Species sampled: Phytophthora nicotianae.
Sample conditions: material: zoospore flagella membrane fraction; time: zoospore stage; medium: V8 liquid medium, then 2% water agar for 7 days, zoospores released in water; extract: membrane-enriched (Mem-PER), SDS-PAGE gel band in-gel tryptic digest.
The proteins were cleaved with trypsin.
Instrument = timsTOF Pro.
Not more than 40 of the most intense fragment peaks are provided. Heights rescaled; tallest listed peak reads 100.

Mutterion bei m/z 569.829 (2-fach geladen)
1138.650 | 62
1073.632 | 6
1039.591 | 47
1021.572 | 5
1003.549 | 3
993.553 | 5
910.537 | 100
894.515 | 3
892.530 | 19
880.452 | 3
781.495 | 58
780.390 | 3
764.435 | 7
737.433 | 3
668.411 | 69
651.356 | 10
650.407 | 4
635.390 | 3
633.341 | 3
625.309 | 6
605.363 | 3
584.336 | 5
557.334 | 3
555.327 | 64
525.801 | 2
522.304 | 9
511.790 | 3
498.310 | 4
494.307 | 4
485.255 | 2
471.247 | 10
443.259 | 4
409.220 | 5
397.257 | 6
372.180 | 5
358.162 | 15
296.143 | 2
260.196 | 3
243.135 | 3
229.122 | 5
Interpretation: VEELLGTHIK (high, 99%)
Share of listed intensity explained: 85%
Residues the ladder does not order: I9-K10
Fragment annotation:
y8: 910.537
y6: 668.411
y5: 555.327
parent: 1138.650
y7: 781.495
y9: 1039.591
y8-H2O: 892.530
b3: 358.162
b4: 471.247
y3: 397.257
int. LGTH: 409.220
int. EEL: 372.180
y9-H2O: 1021.572
b5: 584.336
b2: 229.122
y6-H2O: 650.407
y4: 498.310
y2: 260.196
int. EL: 243.135